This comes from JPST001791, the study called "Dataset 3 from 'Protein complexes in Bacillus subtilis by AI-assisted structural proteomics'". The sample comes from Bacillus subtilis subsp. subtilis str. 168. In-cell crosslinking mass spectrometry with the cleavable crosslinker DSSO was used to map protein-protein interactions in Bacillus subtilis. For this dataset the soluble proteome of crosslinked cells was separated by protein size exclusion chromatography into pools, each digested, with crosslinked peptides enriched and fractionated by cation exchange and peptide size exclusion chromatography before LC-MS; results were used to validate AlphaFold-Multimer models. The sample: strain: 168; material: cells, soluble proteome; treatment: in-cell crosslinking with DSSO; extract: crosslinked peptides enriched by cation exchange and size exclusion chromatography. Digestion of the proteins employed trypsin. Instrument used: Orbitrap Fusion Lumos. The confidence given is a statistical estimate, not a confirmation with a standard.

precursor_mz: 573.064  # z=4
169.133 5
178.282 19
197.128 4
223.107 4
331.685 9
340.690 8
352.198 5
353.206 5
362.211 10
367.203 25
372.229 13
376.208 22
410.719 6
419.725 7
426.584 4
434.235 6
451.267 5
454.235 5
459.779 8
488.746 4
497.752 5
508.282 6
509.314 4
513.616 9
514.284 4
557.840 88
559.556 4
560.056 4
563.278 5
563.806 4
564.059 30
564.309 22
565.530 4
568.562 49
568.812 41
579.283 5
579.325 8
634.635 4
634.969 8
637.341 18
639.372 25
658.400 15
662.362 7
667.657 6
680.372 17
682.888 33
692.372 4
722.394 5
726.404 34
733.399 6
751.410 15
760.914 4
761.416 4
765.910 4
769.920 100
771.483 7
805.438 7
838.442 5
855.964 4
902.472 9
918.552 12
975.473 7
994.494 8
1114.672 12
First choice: TLHVQTASSSYPVFIGQGIRK, probability 99%
Modified residues: none
Formula: C103H165N29O30
Intensity explained: 77%
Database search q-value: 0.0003
Annotation: 769.920 -> y_14++, 557.840 -> y_10++, 568.562 -> precursor-H2O++++, 568.812 -> precursor-NH3++++, 726.404 -> y_13++, 682.888 -> y_12++, 367.203 -> b_7-H2O++, 639.372 -> y_11++, 376.208 -> b_7++, 680.372 -> b_6, 658.400 -> y_6, 751.410 -> b_7, 372.229 -> y_10+++, 1114.672 -> y_10, 918.552 -> y_8, 331.685 -> b_6-H2O++, 513.616 -> y_14+++, 579.325 -> b_5, 459.779 -> y_8++, 994.494 -> b_10-H2O, 340.690 -> b_6++, 771.483 -> y_7, 805.438 -> y_15++, 662.362 -> b_6-H2O, 419.725 -> b_8++, 410.719 -> b_8-H2O++, 733.399 -> b_7-H2O, 454.235 -> b_9-H2O++, 497.752 -> b_10-H2O++, 451.267 -> b_4, 352.198 -> b_3, 838.442 -> b_8, 579.283 -> b_11-H2O++, 761.416 -> y_14-H2O++ M+1, 197.128 -> b_2-H2O, 509.314 -> y_9++, 760.914 -> y_14-H2O++, 692.372 -> y_19+++, 426.584 -> y_11+++, 855.964 -> y_16++